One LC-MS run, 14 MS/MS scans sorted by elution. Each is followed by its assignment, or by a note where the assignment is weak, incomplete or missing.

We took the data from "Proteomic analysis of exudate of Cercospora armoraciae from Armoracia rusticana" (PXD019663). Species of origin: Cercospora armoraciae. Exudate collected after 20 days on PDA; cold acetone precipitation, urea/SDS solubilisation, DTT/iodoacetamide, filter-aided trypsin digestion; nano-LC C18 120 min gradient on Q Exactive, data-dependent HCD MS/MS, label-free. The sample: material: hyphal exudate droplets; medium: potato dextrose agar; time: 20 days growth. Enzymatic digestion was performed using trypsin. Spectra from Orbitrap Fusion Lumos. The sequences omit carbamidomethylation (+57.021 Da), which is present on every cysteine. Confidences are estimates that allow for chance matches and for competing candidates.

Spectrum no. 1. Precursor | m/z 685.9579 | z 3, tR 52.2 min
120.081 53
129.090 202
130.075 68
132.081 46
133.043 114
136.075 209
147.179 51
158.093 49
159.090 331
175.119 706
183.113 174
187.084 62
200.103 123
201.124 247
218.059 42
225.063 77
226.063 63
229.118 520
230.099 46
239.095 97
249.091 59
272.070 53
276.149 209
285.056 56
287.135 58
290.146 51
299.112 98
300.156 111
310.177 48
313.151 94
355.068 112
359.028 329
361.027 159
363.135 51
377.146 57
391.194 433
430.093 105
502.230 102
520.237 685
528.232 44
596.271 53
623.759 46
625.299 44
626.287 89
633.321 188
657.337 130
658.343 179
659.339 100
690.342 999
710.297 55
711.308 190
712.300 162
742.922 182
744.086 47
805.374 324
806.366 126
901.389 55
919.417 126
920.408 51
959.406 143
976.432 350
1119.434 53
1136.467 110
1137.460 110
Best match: LDAQNTM(ox)QCGNN(deam)GLETDR at M+2 0.90
Order taken from the database: L1-D2, Q4-Q8
What each peak is: 690.342 (y6), 175.119 (y1), 520.237 (y4), 229.118 (b2), 391.194 (y3), 976.432 (y9), 805.374 (y7), 201.124 (a2), 633.321 (y5), 959.406 (y9-NH3), 919.417 (y8), 200.103 (int(AQ)), 133.043 (imm. C(cam)), 300.156 (b3), 1136.467 (y10), 502.230 (y4-H2O), 249.091 (int(TM(ox))), 1119.434 (y10-NH3), 290.146 (y2), 363.135 (int(NTM(ox))), 158.093 (y1-NH3), 623.759 (y11-H2O²⁺), 625.299 (b6-H2O), 218.059 (int(CG))

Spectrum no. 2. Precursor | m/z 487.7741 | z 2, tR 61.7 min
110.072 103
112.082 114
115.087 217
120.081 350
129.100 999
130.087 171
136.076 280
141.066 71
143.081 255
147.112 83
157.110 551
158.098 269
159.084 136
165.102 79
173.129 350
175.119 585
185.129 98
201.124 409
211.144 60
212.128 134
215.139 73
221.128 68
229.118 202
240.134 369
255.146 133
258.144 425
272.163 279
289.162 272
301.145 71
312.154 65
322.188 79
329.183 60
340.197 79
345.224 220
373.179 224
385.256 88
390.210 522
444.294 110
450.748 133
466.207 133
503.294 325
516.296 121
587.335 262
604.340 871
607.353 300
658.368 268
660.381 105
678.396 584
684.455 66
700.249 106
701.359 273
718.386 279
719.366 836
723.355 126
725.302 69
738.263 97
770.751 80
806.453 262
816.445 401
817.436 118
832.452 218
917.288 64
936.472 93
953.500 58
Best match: AALNTLTGGR at M+1 0.65; else AALN(deam)TLTGGR 0.30
What each peak is for the leading candidate: 604.340 (y6), 175.119 (y1), 390.210 (y4), 503.294 (y5), 718.386 (y7), 701.359 (y7-NH3), 289.162 (y3), 143.081 (b2), 373.179 (y4-NH3), 115.087 (a2), 329.183 (int(LNT))

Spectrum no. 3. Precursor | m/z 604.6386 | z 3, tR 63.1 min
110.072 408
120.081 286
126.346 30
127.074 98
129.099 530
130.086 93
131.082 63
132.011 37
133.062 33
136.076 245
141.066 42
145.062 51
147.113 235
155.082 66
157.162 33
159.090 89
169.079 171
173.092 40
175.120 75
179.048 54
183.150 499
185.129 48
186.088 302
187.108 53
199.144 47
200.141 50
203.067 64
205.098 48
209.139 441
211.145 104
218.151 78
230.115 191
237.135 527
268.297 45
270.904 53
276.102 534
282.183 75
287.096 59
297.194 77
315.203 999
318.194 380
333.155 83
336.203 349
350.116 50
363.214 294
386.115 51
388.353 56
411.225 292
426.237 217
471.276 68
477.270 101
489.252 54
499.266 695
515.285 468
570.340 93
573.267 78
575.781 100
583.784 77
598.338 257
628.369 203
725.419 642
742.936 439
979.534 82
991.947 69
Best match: HVVYVDSN(deam)GNPIAEPAK at M+1 0.80; else HVVYVDSNGN(deam)PIAEPAK at M+1 0.10
What each peak is for the leading candidate: 315.203 (y3), 499.266 (b4), 725.419 (y7), 237.135 (b2), 183.150 (int(PI-CO)), 515.285 (y5), 209.139 (a2), 110.072 (imm. H), 318.194 (b3-H2O), 336.203 (b3), 363.214 (y7²⁺), 411.225 (y8-H2O²⁺), 598.338 (b5), 136.076 (imm. Y), 147.113 (y1), 426.237 (y4-H2O), 628.369 (y6), 211.145 (int(PI)), 130.086 (y1-NH3), 570.340 (a5), 218.151 (y2), 297.194 (y3-H2O), 282.183 (int(PIA)), 471.276 (a4), 203.067 (int(DS)), 200.141 (y2-H2O), 185.129 (int(IA)), 199.144 (int(VV))

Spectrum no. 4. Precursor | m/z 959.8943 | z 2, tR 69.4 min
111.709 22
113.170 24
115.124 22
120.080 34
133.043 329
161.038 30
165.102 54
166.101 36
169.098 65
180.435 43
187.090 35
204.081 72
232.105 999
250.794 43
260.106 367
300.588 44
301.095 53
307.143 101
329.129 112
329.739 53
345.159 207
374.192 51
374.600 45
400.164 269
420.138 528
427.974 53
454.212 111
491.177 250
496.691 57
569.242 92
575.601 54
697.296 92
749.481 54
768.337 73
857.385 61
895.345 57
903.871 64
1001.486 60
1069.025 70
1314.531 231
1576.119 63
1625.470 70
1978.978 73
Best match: CVCAITSDDQAQDFCK at M+1 0.99
Order taken from the database: C1-V2, T6-Q10, C15-K16
What each peak is: 420.138 (b3), 260.106 (b2), 133.043 (a1), 491.177 (b4), 1314.531 (y11), 345.159 (int(CAI)), 454.212 (y3), 307.143 (y2), 697.296 (y5), 569.242 (y4), 768.337 (y6), 120.080 (imm. F)

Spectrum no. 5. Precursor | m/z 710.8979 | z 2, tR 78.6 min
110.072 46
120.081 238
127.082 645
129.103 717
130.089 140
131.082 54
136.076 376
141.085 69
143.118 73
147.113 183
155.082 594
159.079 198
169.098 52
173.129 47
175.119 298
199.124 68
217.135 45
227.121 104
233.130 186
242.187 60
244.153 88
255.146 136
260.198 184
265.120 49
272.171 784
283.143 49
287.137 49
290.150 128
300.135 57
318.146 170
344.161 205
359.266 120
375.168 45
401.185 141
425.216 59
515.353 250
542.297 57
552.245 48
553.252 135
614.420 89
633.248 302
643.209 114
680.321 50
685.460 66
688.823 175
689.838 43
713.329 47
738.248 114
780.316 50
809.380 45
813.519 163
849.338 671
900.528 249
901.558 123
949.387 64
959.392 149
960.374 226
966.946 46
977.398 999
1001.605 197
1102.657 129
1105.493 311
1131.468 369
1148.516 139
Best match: GPYTTSGAAVGVVLK at M+1 0.99
Order taken from the database: G1-P2, T5-S6, G7-A8, G11-V12
What each peak is: 129.103 (y1-H2O), 155.082 (b2), 136.076 (imm. Y), 515.353 (y5), 1001.605 (y11), 260.198 (y2), 147.113 (y1), 318.146 (b3), 813.519 (y9), 401.185 (b4-H2O), 1102.657 (y12), 290.150 (a3), 359.266 (y3), 614.420 (y6), 685.460 (y7), 242.187 (y2-H2O), 300.135 (b3-H2O), 287.137 (int(SGAA))

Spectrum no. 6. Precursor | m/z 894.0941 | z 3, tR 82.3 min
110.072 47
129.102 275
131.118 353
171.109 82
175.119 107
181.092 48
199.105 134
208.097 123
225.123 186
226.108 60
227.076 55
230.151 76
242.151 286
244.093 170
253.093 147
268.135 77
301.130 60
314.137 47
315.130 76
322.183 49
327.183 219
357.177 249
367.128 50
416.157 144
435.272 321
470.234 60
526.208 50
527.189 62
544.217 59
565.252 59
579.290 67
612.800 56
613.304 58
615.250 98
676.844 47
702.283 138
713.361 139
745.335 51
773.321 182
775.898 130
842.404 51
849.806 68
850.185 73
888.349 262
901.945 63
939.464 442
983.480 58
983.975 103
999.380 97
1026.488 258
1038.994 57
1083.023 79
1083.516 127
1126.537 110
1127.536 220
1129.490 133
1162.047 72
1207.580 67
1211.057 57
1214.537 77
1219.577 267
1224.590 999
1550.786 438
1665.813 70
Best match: LQDASAQYHDPTKPTSPEYDLFR at M+1 0.99
Order taken from the database: L1-Q2, A6-Q7, P11-T12, Y19-D20
What each peak is: 1224.590 (y10), 939.464 (y7), 1550.786 (y13), 435.272 (y3), 242.151 (b2), 1219.577 (y21²⁺), 1026.488 (y8), 357.177 (b3), 1127.536 (y9), 225.123 (b2-NH3), 244.093 (int(QD)), 253.093 (int(HD)), 416.157 (int(YHD)), 713.361 (y5), 1129.490 (b10), 775.898 (y13²⁺), 1083.516 (y18²⁺ iso1), 1126.537 (y19²⁺), 175.119 (y1), 983.975 (b18²⁺), 1083.023 (y18²⁺), 315.130 (int(QDA)), 230.151 (int(TK)), 1162.047 (y20²⁺), 1665.813 (y14), 1207.580 (y10-NH3), 901.945 (y15²⁺), 301.130 (int(YH)), 470.234 (y7²⁺), 544.217 (int(QYHD)), 565.252 (b10²⁺), 613.304 (y10²⁺ iso1), 983.480 (y16²⁺), 1038.994 (y17-NH3²⁺), 1211.057 (y21-NH3²⁺), 612.800 (y10²⁺), 842.404 (y6), 322.183 (y2), 314.137 (int(DPT)), 110.072 (imm. H), 676.844 (y11²⁺)

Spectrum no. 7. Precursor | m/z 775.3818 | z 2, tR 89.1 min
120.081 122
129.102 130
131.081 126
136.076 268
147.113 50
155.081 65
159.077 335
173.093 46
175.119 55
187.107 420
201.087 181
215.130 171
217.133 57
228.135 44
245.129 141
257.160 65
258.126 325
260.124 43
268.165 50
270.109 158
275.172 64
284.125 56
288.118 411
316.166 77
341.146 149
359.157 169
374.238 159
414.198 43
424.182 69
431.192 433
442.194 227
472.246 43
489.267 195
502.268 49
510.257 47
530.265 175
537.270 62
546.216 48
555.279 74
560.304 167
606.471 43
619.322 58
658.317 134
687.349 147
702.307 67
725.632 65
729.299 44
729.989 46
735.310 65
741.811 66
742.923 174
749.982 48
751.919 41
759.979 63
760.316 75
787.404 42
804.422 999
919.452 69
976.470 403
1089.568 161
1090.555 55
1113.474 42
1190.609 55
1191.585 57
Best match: TGEATLGDPFADVQK at M+1 0.99
Order taken from the database: T1-G2, P9-F10
What each peak is: 804.422 (y7), 431.192 (int(DPFA)), 288.118 (b3), 976.470 (y9), 159.077 (b2), 442.194 (b5-H2O), 489.267 (y4), 201.087 (int(EA)), 530.265 (int(PFADV)), 359.157 (b4), 560.304 (y5), 1089.568 (y10), 374.238 (y3), 270.109 (b3-H2O), 341.146 (b4-H2O), 245.129 (int(PF)), 658.317 (int(PFADVQ)), 129.102 (y1-H2O), 131.081 (a2), 120.081 (imm. F), 316.166 (int(PFA)), 555.279 (b6-H2O), 919.452 (y8), 257.160 (y2-H2O), 155.081 (int(AT-H2O)), 275.172 (y2), 217.133 (int(PF-CO)), 1190.609 (y11), 147.113 (y1), 173.093 (int(AT)), 228.135 (int(VQ)), 472.246 (y4-NH3), 260.124 (a3), 414.198 (int(ADVQ)), 787.404 (y7-NH3)

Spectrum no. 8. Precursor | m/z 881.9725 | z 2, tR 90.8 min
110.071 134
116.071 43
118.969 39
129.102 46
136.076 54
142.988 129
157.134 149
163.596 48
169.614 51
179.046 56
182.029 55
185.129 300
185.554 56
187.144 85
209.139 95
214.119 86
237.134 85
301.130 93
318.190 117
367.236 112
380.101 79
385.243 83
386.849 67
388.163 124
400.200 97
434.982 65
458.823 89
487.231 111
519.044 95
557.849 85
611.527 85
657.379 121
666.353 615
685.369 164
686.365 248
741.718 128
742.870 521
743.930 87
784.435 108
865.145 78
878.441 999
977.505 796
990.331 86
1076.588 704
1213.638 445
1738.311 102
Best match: AILSYHVVPDVYTAGR at M+2 0.90
Order taken from the database: A1-I2, L3-S4, P9-D10, V11-R16
What each peak is: 878.441 (y8), 977.505 (y9), 1076.588 (y10), 666.353 (y6), 1213.638 (y11), 185.129 (b2), 685.369 (b6), 157.134 (a2), 110.071 (imm. H), 388.163 (int(SYH)), 367.236 (b4-H2O), 487.231 (int(SYHV)), 784.435 (b7), 400.200 (int(YHV)), 209.139 (int(HV-CO)), 301.130 (int(YH)), 237.134 (int(HV)), 385.243 (b4), 136.076 (imm. Y)

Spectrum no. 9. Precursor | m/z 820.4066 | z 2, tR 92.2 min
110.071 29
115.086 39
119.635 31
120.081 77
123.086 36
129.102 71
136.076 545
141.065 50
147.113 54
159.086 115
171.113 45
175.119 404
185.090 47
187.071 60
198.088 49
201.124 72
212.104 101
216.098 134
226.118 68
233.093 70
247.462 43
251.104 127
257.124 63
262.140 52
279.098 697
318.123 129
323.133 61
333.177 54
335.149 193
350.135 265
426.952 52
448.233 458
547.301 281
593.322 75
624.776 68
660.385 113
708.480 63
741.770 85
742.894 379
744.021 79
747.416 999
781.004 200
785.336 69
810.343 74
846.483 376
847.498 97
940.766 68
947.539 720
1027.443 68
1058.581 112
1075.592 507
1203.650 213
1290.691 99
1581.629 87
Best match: YDASQQTVSLVLCR 0.99
Order taken from the database: Y1-D2
What each peak is: 747.416 (y6), 947.539 (y8), 279.098 (b2), 136.076 (imm. Y), 1075.592 (y9), 448.233 (y3), 175.119 (y1), 846.483 (y7), 547.301 (y4), 350.135 (b3), 1203.650 (y10), 335.149 (y2), 216.098 (int(SQ)), 318.123 (y2-NH3), 251.104 (a2), 660.385 (y5), 1290.691 (y11), 593.322 (y10-H2O²⁺), 201.124 (int(TV)), 257.124 (int(QQ)), 187.071 (int(DA)), 198.088 (int(SQ-H2O))

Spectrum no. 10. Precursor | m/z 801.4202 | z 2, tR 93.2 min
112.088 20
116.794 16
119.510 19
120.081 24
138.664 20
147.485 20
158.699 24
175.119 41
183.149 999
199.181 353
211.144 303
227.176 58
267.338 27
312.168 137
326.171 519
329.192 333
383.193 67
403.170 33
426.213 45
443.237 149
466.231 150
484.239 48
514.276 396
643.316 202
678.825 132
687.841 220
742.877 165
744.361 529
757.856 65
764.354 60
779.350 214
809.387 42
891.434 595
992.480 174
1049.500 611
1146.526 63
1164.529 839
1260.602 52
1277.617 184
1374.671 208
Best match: LIPLDGTFTEANPGR at M+1 0.99
Order taken from the database: P13-G14
What each peak is: 183.149 (int(IP-CO)), 1164.529 (y11), 1049.500 (y10), 891.434 (y8), 744.361 (y7), 326.171 (int(PLD)), 514.276 (y5), 199.181 (a2), 329.192 (y3), 211.144 (int(IP)), 687.841 (y13²⁺), 1374.671 (y13), 643.316 (y6), 1277.617 (y12), 992.480 (y9), 443.237 (y4), 312.168 (y3-NH3), 678.825 (y13-H2O²⁺), 383.193 (int(PLDG)), 1146.526 (y11-H2O), 227.176 (b2), 1260.602 (y12-NH3), 484.239 (int(PLDGT)), 426.213 (y4-NH3), 175.119 (y1), 120.081 (imm. F), 112.088 (imm. R-NH3)

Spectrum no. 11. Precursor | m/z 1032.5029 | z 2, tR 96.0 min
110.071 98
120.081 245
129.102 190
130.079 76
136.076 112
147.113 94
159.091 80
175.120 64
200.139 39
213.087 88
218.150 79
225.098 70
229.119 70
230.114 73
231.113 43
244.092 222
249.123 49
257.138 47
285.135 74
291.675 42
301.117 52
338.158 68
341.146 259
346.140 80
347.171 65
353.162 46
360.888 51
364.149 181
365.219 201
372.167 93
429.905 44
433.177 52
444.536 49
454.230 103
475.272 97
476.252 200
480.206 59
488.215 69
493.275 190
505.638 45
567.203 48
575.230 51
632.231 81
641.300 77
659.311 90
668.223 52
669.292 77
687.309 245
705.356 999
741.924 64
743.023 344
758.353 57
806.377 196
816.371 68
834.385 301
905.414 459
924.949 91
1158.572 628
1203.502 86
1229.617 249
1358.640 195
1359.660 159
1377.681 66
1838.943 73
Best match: FTDVSHFAPLQDPDQFAK at M+1 0.99
Order taken from the database: F1-T2, V4-H6, P9-D12, P13-D14
What each peak is: 705.356 (y6), 1158.572 (y10), 905.414 (b8), 834.385 (b7), 341.146 (int(QDP)), 1229.617 (y11), 687.309 (b6), 120.081 (imm. F), 244.092 (int(QD)), 365.219 (y3), 476.252 (y4-NH3), 806.377 (a7), 1358.640 (b12), 493.275 (y4), 129.102 (y1-H2O), 364.149 (b3), 1359.660 (y12-NH3), 454.230 (int(PLQD)), 110.071 (imm. H), 147.113 (y1), 372.167 (int(SHF)), 659.311 (a6), 213.087 (int(DP)), 346.140 (b3-H2O), 218.150 (y2), 669.292 (b6-H2O), 285.135 (int(HF)), 225.098 (int(SH)), 488.215 (int(PDQF)), 816.371 (b7-H2O), 347.171 (int(QFA)), 249.123 (b2), 257.138 (int(HF-CO)), 231.113 (b2-H2O), 200.139 (y2-H2O)

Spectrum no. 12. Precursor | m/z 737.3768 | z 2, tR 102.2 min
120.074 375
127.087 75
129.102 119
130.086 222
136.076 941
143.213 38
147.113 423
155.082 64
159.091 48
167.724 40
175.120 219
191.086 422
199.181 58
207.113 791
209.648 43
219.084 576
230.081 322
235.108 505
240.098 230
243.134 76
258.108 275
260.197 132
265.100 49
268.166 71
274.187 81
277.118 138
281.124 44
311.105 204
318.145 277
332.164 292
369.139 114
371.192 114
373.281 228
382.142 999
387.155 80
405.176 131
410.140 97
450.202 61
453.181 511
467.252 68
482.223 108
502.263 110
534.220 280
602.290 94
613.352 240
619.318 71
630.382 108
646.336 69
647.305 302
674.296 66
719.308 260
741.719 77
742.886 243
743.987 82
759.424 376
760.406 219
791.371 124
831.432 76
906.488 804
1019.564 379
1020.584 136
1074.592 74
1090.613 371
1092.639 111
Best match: AYM(ox)ALFEQELIK at M+2 0.90
Order taken from the database: A1-Y2, Q8-E9
What each peak is: 382.142 (b3), 136.076 (imm. Y), 906.488 (y7), 207.113 (a2), 453.181 (b4), 235.108 (b2), 147.113 (y1), 759.424 (y6), 1090.613 (y9), 332.164 (int(M(ox)AL)), 534.220 (int(FEQE)), 318.145 (b3-CH4SO), 258.108 (int(EQ)), 613.352 (y5-NH3), 240.098 (int(EQ-H2O)), 373.281 (y3), 130.086 (y1-NH3), 311.105 (int(YM(ox))), 277.118 (int(FE)), 260.197 (y2), 405.176 (int(FEQ)), 129.102 (y1-H2O), 371.192 (int(QEL)), 502.263 (b5-CH4SO), 630.382 (y5), 243.134 (int(EL))

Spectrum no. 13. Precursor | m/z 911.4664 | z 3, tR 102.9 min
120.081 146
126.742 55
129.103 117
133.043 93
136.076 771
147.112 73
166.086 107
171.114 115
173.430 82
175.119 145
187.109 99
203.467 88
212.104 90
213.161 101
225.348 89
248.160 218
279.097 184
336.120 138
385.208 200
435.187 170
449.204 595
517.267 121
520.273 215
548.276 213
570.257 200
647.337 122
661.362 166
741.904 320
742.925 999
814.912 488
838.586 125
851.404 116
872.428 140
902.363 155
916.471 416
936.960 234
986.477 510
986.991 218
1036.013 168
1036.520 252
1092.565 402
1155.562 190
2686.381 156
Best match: LGYDVLVVEDGVGDRDIPGASGAEVTK at M+1 0.90
Order taken from the database: L1-G2, Y3-D4, G11-I17, P18-V25
What each peak is: 136.076 (imm. Y), 449.204 (b4), 986.477 (y20²⁺), 814.912 (y17²⁺), 916.471 (y10), 1092.565 (y22²⁺), 1036.520 (y21²⁺ iso1), 936.960 (y19²⁺), 248.160 (y2), 520.273 (a5), 548.276 (b5), 279.097 (int(YD)), 435.187 (int(GYDV)), 1036.013 (y21²⁺), 661.362 (b6), 872.428 (y18²⁺), 336.120 (int(GYD)), 129.103 (y1-H2O), 171.114 (b2), 213.161 (int(VL)), 147.112 (y1)

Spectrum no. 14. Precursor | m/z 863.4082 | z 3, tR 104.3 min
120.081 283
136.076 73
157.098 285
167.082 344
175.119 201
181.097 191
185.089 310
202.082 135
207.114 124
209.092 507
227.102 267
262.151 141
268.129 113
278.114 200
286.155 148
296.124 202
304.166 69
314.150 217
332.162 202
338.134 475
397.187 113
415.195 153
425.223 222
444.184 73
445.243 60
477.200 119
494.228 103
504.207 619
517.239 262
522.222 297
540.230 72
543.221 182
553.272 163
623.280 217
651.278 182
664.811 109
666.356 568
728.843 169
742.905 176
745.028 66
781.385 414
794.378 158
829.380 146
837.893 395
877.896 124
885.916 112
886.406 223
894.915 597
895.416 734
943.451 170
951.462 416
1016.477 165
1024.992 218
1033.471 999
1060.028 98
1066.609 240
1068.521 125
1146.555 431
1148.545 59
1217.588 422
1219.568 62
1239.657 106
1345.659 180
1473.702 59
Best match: Q(deam)PEPSFLNSNQQALHDDLQYSR 0.85
Order taken from the database: Q1-P2, P4-S5, H15-D16, Q19-Y20
What each peak is: 1033.471 (y8), 895.416 (b16-H2O²⁺), 894.915 (y15²⁺), 666.356 (y5), 209.092 (b2-H2O), 338.134 (b3-H2O), 1146.555 (y9), 1217.588 (y10), 951.462 (y16²⁺), 781.385 (y6), 837.893 (y14²⁺), 522.222 (b5-H2O), 120.081 (imm. F), 227.102 (b2), 517.239 (y8²⁺), 886.406 (y15-NH3²⁺), 1024.992 (y17²⁺), 314.150 (int(PSF-H2O)), 332.162 (int(PSF)), 175.119 (y1), 1345.659 (y11), 728.843 (y12-NH3²⁺), 1016.477 (y17-NH3²⁺), 553.272 (y4), 794.378 (y13²⁺), 829.380 (y14-NH3²⁺), 262.151 (y2), 202.082 (int(NS)), 885.916 (y15-H2O²⁺), 664.811 (y11-NH3²⁺), 136.076 (imm. Y), 444.184 (int(NSNQ)), 540.230 (b5), 745.028 (y19³⁺), 445.243 (int(PSFL)), 1473.702 (y12)